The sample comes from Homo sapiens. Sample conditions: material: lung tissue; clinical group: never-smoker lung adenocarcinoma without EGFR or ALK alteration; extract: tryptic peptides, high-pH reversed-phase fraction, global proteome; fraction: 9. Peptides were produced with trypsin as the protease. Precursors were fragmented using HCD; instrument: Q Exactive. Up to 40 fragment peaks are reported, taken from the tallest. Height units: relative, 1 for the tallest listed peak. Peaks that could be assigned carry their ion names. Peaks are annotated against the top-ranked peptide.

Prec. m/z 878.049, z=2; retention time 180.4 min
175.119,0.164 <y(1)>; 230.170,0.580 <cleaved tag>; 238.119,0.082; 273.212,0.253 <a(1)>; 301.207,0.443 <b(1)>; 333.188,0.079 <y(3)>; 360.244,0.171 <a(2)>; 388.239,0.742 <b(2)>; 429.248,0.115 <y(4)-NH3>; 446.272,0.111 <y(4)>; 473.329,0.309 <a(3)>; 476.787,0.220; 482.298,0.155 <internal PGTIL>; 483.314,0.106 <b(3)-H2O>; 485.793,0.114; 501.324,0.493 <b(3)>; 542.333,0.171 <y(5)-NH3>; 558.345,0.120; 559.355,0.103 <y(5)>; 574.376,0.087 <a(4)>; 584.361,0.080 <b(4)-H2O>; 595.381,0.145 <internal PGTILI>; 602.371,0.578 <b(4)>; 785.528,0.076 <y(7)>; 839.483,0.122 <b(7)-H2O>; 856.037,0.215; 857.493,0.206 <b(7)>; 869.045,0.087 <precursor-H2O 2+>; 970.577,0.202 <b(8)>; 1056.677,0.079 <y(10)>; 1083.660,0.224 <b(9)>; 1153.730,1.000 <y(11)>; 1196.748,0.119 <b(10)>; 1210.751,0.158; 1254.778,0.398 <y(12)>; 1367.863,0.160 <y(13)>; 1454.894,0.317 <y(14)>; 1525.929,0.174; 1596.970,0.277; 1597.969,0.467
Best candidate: [+229.1629]-ASITPGTILIILTGR
Chance of being right: 0.99
Mods: a TMT 6/10/11-plex tag on the N-terminus
Elemental formula: C77[13C]4H144N19[15N]O22
Explained intensity: 81%
Bonds covered: 12 of 14
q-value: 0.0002
Protein: Large ribosomal subunit protein eL6 (RPL6, Q02878)
Residues: 142-156
Protein's organism: Homo sapiens
Order taken from the database: G6-T7, T13-G14